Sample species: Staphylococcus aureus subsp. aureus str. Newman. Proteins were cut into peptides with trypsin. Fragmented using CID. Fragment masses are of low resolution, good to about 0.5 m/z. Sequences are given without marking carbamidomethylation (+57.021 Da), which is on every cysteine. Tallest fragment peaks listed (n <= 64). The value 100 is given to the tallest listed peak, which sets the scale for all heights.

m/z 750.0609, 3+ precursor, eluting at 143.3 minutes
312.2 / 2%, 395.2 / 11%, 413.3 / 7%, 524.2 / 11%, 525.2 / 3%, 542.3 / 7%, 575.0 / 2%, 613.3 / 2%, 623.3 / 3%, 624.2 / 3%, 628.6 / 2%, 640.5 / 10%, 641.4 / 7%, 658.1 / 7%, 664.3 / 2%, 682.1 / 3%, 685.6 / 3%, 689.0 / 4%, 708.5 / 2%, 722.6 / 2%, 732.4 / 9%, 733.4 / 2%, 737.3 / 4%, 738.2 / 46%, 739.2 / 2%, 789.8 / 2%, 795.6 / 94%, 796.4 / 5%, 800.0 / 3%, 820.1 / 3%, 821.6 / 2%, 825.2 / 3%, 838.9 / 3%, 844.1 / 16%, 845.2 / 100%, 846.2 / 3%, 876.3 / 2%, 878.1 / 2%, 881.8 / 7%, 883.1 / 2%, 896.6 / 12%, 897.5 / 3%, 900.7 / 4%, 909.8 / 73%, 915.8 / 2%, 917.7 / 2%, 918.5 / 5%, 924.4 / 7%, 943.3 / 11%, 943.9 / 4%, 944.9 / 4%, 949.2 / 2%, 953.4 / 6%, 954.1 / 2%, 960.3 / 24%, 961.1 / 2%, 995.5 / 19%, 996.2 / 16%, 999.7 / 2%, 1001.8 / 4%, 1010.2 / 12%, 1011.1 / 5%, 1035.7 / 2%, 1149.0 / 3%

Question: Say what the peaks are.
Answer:
1035.7: y8
689.0: y11++
795.6: y13++
845.2: y14++
909.8: y15++
960.3: y16++
640.5: y16+++
995.5: y17++
312.2: b3-H2O
413.3: b4-H2O

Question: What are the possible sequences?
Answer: EEATEVVNEVITLLEEK[+8.0142]ER[+10.0083] (99%)

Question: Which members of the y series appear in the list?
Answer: y8, y11, y13, y14, y15, y16 and y17.